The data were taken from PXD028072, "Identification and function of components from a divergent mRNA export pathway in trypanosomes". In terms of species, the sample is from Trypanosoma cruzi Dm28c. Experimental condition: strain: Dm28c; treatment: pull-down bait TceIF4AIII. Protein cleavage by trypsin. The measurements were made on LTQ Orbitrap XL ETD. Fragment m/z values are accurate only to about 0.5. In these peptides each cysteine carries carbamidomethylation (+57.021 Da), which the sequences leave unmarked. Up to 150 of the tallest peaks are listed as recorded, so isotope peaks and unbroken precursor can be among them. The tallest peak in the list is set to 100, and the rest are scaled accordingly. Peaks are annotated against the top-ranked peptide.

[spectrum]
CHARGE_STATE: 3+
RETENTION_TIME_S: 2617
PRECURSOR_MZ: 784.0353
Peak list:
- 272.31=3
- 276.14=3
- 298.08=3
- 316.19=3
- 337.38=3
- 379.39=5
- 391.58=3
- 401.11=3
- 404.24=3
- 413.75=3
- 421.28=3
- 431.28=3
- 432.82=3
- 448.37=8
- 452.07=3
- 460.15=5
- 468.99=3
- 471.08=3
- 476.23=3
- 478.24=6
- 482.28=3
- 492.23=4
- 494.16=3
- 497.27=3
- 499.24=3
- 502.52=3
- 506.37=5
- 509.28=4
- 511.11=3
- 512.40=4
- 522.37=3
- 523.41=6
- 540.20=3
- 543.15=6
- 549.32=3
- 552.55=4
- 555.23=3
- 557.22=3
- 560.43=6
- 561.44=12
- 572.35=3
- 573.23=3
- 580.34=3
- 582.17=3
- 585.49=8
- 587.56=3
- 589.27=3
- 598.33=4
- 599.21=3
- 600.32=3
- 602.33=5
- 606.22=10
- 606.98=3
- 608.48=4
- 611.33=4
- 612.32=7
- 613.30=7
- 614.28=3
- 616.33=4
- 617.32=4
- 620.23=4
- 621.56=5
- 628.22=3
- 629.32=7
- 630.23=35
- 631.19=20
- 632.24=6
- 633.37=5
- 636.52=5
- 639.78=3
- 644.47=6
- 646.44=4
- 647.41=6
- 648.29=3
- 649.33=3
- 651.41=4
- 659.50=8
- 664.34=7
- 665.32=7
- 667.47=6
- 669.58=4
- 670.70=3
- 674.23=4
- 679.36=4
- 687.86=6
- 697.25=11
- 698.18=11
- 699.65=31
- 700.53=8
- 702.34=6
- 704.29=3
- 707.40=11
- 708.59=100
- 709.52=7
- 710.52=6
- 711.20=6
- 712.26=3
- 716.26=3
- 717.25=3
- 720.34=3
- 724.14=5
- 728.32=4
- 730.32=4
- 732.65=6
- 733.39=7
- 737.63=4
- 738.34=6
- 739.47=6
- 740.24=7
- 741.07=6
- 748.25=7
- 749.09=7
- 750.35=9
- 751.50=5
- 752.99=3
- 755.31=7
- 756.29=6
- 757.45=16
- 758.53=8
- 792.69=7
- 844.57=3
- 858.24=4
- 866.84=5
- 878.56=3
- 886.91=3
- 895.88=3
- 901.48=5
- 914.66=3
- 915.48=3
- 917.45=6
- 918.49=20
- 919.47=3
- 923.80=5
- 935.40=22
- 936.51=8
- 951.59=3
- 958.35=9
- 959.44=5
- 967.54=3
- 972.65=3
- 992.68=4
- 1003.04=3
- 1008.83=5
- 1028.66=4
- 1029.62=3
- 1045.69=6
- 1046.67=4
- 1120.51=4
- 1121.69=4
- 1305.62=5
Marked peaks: 276.14 = y2 | 448.37 = y4 | 561.44 = y5 | 757.45 = y7 | 844.57 = y8 | 1045.69 = y10 | 708.59 = y14^2 | 750.35 = b7 | 935.40 = b9 | 1305.62 = b13 | 697.25 = b14^2 | 699.65 = y14-H2O^2 | 918.49 = b9-NH3 | 958.35 = y9 or y19-H2O^2 | 751.50 = b7 13C | 758.53 = y7 13C | 919.47 = b9-NH3 13C | 936.51 = b9 13C | 1046.67 = y10 13C
Match: DSNTSNMGQPSSVSNSPVLTATR
Probability correct: 99%
Runners-up: none in contention
Modifications: none | Chemical formula: C93H156N30O39S | Theoretical neutral mass: 2349.0867 Da | Precursor mass error: -1.1 ppm | Intensity explained: 31% | Taxon: Trypanosoma cruzi | Observed mass: 2349.084 Da